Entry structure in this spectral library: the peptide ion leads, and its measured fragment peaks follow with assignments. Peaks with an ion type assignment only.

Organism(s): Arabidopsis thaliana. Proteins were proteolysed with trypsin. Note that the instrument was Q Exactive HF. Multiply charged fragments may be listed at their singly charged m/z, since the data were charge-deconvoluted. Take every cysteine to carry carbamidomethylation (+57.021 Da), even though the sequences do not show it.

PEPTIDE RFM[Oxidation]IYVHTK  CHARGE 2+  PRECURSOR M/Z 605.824
    (84.081 70) [imm(K-NH3)]
    (86.097 113) [imm(L/I)]
    (110.072 180) [imm(H)]
    (129.102 123) [y(1)-H2O+]
    (136.076 34) [imm(Y)]
    (147.113 60) [y(1)+]
    (230.150 37) [y(2)-H2O+]
    (248.160 159) [y(2)+]
    (367.210 40) [y(3)-H2O+]
    (385.218 54) [y(3)+]
    (727.364 23) [b(5)+]
    (762.428 54) [b(6)-CH4SO+]
    (798.430 34) [a(6)+]
    (826.427 154) [b(6)+]
    (899.484 65) [b(7)-CH4SO+]
    (935.493 44) [a(7)+]
    (963.487 196) [b(7)+]
    (1000.535 71) [b(8)-CH4SO+]
    (1046.517 37) [b(8)-H2O+]
    (1064.535 135) [b(8)+]
    (1210.641 999) [precursor+]
Reliability: firm, 99%

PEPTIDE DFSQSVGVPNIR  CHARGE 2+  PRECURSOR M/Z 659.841
    (101.071 168) [imm(Q)]
    (120.081 434) [imm(F)]
    (175.119 318) [y(1)+]
    (235.108 567) [a(2)+]
    (263.103 686) [b(2)+]
    (499.299 945) [y(4)+]
    (655.390 999) [y(6)+]
    (754.459 270) [y(7)+]
    (841.491 636) [y(8)+]
Reliability: firm, 99%

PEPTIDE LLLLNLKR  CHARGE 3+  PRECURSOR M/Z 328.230
    (84.081 22) [imm(K-NH3)]
    (86.097 999) [imm(L/I)]
    (175.119 85) [y(1)+]
    (199.180 558) [a(2)+]
    (227.175 164) [b(2)+]
    (257.161 18) [y(4)-NH3++]
    (303.213 30) [y(2)+]
    (341.219 21) [internal LLN]
    (416.298 64) [y(3)+]
    (513.312 40) [y(4)-NH3+]
    (530.340 362) [y(4)+]
    (626.396 17) [y(5)-NH3+]
    (643.424 529) [y(5)+]
    (756.507 419) [y(6)+]
    (869.591 145) [y(7)+]
Reliability: firm, 99%